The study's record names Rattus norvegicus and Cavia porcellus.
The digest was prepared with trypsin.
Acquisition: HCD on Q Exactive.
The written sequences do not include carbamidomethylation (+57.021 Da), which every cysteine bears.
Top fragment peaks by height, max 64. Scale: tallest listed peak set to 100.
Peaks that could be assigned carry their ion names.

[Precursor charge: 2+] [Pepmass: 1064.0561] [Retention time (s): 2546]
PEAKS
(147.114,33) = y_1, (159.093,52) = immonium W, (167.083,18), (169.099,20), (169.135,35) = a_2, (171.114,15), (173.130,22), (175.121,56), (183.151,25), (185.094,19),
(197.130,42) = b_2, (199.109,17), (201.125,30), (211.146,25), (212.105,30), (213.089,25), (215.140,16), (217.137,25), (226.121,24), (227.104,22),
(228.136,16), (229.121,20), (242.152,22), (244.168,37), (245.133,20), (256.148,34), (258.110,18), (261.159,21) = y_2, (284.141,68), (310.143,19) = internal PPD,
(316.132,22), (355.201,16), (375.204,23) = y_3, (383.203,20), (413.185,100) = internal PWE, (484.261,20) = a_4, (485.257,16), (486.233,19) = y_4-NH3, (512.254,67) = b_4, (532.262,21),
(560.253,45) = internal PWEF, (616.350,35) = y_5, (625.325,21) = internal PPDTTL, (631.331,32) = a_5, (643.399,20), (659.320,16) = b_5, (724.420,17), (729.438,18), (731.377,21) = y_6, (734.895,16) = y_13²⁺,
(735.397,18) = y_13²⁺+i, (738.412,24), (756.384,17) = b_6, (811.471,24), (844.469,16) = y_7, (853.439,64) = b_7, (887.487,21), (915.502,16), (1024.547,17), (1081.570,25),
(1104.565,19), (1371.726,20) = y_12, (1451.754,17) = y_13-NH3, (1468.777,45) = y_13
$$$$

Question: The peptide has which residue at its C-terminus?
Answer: Lysine, symbol K.

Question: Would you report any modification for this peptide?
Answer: None.

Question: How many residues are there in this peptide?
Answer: 18 residues long.

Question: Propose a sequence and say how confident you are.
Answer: VPWEFPPDTTLLDLQNNK 0.99